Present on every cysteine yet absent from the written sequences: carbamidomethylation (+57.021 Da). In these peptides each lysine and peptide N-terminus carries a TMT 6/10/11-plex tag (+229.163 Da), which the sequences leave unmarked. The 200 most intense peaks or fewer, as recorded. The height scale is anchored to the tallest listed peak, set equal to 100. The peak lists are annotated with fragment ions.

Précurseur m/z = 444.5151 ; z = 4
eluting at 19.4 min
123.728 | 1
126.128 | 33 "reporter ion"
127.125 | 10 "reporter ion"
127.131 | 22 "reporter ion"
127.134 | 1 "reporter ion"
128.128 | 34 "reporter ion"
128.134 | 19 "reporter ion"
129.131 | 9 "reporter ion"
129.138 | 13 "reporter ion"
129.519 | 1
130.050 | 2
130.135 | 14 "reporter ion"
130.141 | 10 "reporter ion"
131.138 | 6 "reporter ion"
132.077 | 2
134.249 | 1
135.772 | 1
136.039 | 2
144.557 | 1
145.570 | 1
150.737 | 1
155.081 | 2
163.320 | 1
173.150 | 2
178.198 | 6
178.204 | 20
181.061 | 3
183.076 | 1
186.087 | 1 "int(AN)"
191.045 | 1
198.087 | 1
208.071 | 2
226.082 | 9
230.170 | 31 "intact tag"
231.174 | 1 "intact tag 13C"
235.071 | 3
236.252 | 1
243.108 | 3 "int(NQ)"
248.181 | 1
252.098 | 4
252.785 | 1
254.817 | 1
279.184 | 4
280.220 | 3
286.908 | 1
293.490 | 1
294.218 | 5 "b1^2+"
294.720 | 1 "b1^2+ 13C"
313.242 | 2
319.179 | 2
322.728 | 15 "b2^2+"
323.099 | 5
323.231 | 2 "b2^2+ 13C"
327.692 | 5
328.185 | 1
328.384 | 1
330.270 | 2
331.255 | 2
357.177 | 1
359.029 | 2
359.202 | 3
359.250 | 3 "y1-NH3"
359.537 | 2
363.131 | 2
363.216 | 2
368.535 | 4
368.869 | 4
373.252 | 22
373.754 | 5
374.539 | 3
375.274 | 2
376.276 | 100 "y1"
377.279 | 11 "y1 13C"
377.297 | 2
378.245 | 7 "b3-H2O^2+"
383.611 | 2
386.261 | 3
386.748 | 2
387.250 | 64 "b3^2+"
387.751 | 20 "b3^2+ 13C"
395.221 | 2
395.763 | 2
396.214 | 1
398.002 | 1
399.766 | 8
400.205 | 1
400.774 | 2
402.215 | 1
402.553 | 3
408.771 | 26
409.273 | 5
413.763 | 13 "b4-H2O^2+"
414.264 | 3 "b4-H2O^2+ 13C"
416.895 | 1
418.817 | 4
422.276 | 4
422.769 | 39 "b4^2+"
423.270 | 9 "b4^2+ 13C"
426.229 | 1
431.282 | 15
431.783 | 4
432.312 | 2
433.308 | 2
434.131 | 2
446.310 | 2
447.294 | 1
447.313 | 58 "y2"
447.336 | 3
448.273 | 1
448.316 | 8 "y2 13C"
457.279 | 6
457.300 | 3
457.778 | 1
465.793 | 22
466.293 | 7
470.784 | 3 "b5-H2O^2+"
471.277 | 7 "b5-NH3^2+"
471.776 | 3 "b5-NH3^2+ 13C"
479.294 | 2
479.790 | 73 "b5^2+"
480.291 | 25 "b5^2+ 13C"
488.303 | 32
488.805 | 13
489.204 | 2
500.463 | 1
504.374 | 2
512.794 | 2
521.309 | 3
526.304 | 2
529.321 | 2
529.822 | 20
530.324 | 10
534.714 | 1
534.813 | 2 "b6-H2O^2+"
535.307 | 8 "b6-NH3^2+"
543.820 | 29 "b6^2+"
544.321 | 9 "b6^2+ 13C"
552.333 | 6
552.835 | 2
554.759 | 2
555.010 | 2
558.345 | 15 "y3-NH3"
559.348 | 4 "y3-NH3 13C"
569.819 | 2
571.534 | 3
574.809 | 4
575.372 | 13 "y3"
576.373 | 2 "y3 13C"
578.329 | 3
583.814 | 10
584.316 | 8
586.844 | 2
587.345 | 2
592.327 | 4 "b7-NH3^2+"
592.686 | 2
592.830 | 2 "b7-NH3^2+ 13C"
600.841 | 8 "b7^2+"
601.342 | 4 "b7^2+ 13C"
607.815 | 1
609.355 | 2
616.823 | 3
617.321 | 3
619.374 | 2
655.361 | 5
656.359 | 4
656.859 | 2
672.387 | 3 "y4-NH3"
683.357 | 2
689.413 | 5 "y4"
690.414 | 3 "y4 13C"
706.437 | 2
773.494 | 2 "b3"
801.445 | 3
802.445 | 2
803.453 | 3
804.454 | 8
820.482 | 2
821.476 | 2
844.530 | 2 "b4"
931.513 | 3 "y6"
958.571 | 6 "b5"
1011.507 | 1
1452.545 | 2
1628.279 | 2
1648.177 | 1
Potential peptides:
- KGEANQNQAK (prob. 99%)
Mods: only the fixed ones | Mass error: +0.4 ppm | Backbone bonds with an ion: 9 of 9 | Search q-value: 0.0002 | From protein: Ribosome-binding protein 1 (Rrbp1, Q99PL5) | Species: Mus musculus | Measured neutral mass: 1774.031 Da | Order not shown by the fragments: none

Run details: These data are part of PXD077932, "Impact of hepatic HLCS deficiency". The specimen is from Mus musculus. Sample conditions: run type: fraction series; material: liver; genotype: Hlcs floxed; time: 24 h fasted; tmt mix: eGFP-injected control and iCre-injected Hlcs liver knockout; fraction: 6. The digest was prepared with trypsin. Data were collected with HCD fragmentation on Orbitrap Fusion Lumos.